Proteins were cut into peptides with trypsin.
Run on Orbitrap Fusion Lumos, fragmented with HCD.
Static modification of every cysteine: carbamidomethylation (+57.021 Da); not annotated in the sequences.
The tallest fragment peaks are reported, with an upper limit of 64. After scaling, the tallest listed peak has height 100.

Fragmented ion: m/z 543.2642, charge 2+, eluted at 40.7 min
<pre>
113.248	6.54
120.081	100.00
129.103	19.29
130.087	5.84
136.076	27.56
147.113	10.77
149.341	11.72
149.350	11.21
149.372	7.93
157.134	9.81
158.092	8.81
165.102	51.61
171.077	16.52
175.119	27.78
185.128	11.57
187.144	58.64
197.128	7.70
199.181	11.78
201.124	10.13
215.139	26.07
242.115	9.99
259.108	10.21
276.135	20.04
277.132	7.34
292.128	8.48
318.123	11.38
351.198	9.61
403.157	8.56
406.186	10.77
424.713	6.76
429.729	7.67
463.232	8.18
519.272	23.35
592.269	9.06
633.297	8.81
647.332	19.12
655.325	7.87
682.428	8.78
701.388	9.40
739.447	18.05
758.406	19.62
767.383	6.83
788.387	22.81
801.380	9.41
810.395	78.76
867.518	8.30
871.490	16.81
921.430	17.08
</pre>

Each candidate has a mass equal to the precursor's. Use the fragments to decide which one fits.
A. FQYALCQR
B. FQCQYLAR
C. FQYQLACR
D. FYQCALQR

Best fit: C

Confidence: 0.99
Peak annotations: 120.081 -> immonium F, 136.076 -> immonium Y, 157.134 -> int(LA-CO), 158.092 -> y1-NH3, 175.119 -> y1, 185.128 -> int(LA), 259.108 -> b2-NH3, 276.135 -> b2, 292.128 -> int(QY), 318.123 -> y2-NH3, 406.186 -> y3, 519.272 -> y4, 647.332 -> y5, 810.395 -> y6, 921.430 -> y7-NH3